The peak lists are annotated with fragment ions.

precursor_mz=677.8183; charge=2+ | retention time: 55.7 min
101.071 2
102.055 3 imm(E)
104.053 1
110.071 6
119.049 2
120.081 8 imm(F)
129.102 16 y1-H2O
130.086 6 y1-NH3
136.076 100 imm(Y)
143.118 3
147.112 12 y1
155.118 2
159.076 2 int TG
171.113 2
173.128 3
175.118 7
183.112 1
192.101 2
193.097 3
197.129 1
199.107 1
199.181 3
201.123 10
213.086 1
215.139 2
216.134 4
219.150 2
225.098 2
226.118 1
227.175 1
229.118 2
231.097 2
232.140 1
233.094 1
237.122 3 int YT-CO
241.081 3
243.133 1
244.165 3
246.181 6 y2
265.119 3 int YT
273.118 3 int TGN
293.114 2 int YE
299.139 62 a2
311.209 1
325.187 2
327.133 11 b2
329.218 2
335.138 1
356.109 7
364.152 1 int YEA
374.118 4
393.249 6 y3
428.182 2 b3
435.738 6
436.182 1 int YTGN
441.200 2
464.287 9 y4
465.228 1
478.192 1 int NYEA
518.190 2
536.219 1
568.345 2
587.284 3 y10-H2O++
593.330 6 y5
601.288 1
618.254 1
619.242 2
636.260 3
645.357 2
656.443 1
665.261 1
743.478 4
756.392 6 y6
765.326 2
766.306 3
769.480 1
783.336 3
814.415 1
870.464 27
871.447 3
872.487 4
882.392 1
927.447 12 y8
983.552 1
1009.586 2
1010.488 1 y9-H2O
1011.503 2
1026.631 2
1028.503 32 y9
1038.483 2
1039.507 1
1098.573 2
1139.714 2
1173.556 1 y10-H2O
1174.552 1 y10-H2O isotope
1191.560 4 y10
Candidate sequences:
1. YYTGNYEAFVK	0.99
Formula: C65H87N13O19
Calculated monoisotopic mass: 1353.6241 Da
Error: -1.5 ppm
Cleavages seen: 9 of 10
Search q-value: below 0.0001
Neutral mass: 1353.622 Da
Stretches of unproven order: G4-N5

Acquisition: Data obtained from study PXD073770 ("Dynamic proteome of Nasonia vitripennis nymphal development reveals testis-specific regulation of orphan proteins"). Organism of origin: Nasonia vitripennis. Peptides were produced with trypsin as the protease. The mass spectrometer used for acquisition was Q Exactive HF.